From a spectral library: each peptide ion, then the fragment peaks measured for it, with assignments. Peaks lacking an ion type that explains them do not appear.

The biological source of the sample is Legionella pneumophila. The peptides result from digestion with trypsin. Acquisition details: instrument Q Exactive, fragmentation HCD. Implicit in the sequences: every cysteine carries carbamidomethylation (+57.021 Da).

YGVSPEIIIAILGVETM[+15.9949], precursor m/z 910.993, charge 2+
	136.076 / 21 [immonium Y]
	166.053 / 81 [y1]
	203.103 / 9 [y2-CH4SO]
	221.092 / 9 [b2]
	244.129 / 18 [int(GVS)]
	249.090 / 36 [y2-H2O]
	267.101 / 100 [y2]
	270.181 / 11 [int(LGV)]
	286.140 / 11 [int(GVE)]
	298.212 / 12 [int(IIA)]
	314.134 / 24 [int(SPE)]
	340.187 / 47 [int(PEI)]
	378.133 / 46 [y3-H2O]
	387.187 / 13 [int(GVET)]
	396.143 / 17 [y3]
	399.224 / 24 [int(LGVE)]
	407.191 / 12 [b4]
	411.296 / 14 [int(IIIA)]
	427.218 / 29 [int(SPEI)]
	453.271 / 33 [int(PEII)]
	477.200 / 12 [y4-H2O]
	534.223 / 20 [y5-H2O]
	552.233 / 14 [y5]
	566.354 / 17 [int(PEIII)]
	633.288 / 8 [b6]
	637.392 / 34 [int(PEIIIA)]
	647.307 / 16 [y6-H2O]
	665.318 / 24 [y6]
	746.373 / 11 [b7]
	760.391 / 9 [y7-H2O]
	859.455 / 11 [b8]
	1043.578 / 16 [b10]
	1156.662 / 10 [b11]
Probability correct: 0.99

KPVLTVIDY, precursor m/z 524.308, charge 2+
	136.076 / 53 [immonium Y]
	182.081 / 100 [y1]
	226.155 / 7 [b2]
	279.097 / 16 [y2-H2O]
	296.197 / 6 [int(VLT-H2O)]
	297.108 / 65 [y2]
	307.213 / 10 [b3-H2O]
	310.212 / 9 [int(PVL)]
	314.207 / 4 [int(VLT)]
	325.223 / 14 [b3]
	328.186 / 3 [int(VID)]
	410.191 / 3 [y3]
	411.260 / 6 [int(PVLT)]
	420.296 / 2 [b4-H2O]
	438.307 / 21 [b4]
	510.328 / 4 [int(PVLTV)]
	521.344 / 9 [b5-H2O]
	539.355 / 19 [b5]
	610.428 / 7 [a6]
	620.413 / 17 [b6-H2O]
	623.413 / 4 [int(PVLTVI)]
	638.423 / 87 [b6]
	723.513 / 8 [a7]
	733.496 / 6 [b7-H2O]
	751.508 / 42 [b7]
	848.525 / 5 [b8-H2O]
	866.534 / 33 [b8]
Probability correct: 0.99

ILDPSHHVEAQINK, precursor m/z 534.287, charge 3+
	101.071 / 9 [immonium Q]
	110.072 / 17 [immonium H]
	129.102 / 26 [y1-H2O]
	130.086 / 8 [y1-NH3]
	147.113 / 23 [y1]
	199.180 / 100 [a2]
	201.123 / 8 [int(LD-CO)]
	225.098 / 4 [int(SH)]
	227.175 / 32 [b2]
	228.134 / 4 [int(IN)]
	229.118 / 4 [int(LD)]
	243.145 / 4 [y2-H2O]
	244.129 / 7 [y2-NH3]
	261.156 / 34 [y2]
	300.155 / 4 [int(VEA)]
	304.141 / 4 [int(PSH-H2O)]
	322.151 / 5 [int(PSH)]
	342.202 / 6 [b3]
	374.240 / 10 [y3]
	437.178 / 4 [int(DPSH)]
	459.210 / 4 [int(PSHH)]
	469.756 / 3 [y8++]
	538.286 / 10 [y9++]
	558.279 / 4 [int(PSHHV)]
	573.335 / 9 [y5]
	581.802 / 3 [y10++]
	621.323 / 4 [y11-H2O++]
	630.328 / 58 [y11++]
	687.321 / 9 [int(PSHHVE)]
	687.841 / 13 [y12++]
	702.378 / 14 [y6]
	744.384 / 10 [y13++]
	801.447 / 15 [y7]
	938.505 / 25 [y8]
	1075.566 / 4 [y9]
Probability correct: 0.99

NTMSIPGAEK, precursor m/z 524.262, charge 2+
	101.071 / 2 [int(GA-CO)]
	102.055 / 5 [immonium E]
	104.053 / 13 [immonium M]
	129.066 / 5 [int(GA)]
	129.102 / 7 [y1-H2O]
	130.086 / 5 [y1-NH3]
	147.113 / 13 [y1]
	155.081 / 2 [int(PG)]
	173.128 / 2 [int(SI-CO)]
	188.103 / 32 [a2]
	198.087 / 9 [b2-H2O]
	199.071 / 2 [b2-NH3]
	201.123 / 2 [int(SI)]
	205.101 / 5 [int(TM-CO)]
	215.085 / 2 [int(TM-H2O)]
	216.098 / 28 [b2]
	226.118 / 5 [int(PGA)]
	233.095 / 2 [int(TM)]
	258.145 / 4 [y2-H2O]
	276.155 / 3 [y2]
	329.127 / 5 [b3-H2O]
	347.138 / 3 [b3]
	347.192 / 2 [y3]
	355.161 / 16 [int(PGAE)]
	404.213 / 4 [y4]
	416.159 / 6 [b4-H2O]
	417.143 / 3 [b4-NH3]
	483.255 / 8 [y5-H2O]
	501.266 / 100 [y5]
	614.351 / 9 [y6]
	701.383 / 32 [y7]
	814.412 / 2 [y8-H2O]
	832.423 / 29 [y8]
Probability correct: 0.99